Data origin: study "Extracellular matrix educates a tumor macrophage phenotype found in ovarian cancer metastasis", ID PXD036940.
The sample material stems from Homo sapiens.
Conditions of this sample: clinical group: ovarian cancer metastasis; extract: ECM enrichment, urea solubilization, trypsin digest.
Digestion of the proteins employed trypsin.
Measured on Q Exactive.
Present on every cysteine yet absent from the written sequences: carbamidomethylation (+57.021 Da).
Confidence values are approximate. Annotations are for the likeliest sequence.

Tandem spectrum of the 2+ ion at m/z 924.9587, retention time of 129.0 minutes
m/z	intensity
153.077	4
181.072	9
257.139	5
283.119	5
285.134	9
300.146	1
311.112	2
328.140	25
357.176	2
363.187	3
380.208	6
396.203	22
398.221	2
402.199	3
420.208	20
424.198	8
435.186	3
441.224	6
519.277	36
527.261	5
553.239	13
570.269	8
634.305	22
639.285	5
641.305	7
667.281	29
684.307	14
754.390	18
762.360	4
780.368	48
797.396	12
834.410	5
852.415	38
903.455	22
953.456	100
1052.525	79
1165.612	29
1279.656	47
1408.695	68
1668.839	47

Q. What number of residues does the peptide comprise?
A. 16 residues in total.

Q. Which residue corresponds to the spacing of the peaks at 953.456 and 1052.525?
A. The distance between the peaks is 99.069, which fits the residue mass of valine (V), 99.068.

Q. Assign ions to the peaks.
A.
363.187  y3 +SEK
420.208  y4 +G
519.277  y5 +V
634.305  y6 +D
852.415  y8 +AF
953.456  y9 +T
1052.525  y10 +V
1165.612  y11 +L
1279.656  y12 +N
1408.695  y13 +E
1668.839  y15 +FL
181.072  b1 +[Carbamyl]-H
328.140  b2 +F
441.224  b3 +L
570.269  b4 +E
684.307  b5 +N
797.396  b6 +L
402.199  y4-H2O
667.281  b5-NH3
780.368  b6-NH3
153.077  a1
300.146  a2
357.176  int. LEN
435.186  int. TAFD

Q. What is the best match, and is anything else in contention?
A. [Carbamyl]-HFLENLVTAFDVGSEK
Probability: 0.90
Other contenders: n/a

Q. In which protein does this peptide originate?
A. Collagen alpha-1(XIV) chain (COL14A1, Q05707), residues 179 to 194.

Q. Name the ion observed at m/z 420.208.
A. The ion at m/z 420.208 is y4, corresponding to the last 4 residues (GSEK), charge 1+.

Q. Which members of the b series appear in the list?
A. b1, b2, b3, b4, b5 and b6.